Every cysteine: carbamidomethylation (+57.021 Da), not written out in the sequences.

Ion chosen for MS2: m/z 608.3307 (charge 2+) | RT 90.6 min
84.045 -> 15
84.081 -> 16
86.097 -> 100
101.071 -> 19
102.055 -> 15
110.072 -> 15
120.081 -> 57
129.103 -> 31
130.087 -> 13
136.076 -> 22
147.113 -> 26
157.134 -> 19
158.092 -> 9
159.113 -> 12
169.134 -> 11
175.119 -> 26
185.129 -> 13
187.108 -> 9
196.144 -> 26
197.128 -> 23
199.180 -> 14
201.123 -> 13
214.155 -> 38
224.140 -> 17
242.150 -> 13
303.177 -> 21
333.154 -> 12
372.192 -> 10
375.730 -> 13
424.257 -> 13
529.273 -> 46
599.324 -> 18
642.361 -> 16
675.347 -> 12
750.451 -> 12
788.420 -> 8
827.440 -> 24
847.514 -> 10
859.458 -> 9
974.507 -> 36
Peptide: QLFGQLPEQR
How sure: firm
PTMs: none | Formula: C54H86N16O16 | Calculated mass: 1214.6408 Da | Precursor error: +5.0 ppm | Explained intensity: 59% | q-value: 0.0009 | Observed mass: 1214.647 Da
Explained peaks:
84.045: E-H2O immonium
86.097: L/I immonium
101.071: a1
102.055: E immonium
120.081: F immonium
158.092: y1-NH3
175.119: y1
214.155: a2
224.140: b2-H2O
242.150: b2
303.177: y2
333.154: internal FGQ
372.192: b3-NH3
529.273: y4
599.324: p-H2O 2+
642.361: y5
827.440: y7
974.507: y8

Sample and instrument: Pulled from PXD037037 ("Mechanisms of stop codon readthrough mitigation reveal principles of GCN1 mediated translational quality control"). Organisms in this study: Caenorhabditis elegans and Homo sapiens. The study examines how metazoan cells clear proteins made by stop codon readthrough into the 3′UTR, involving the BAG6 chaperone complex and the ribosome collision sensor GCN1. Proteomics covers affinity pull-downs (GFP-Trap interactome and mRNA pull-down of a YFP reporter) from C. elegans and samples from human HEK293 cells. Proteolysis: trypsin. Instrument = Q Exactive HF; fragmentation = HCD.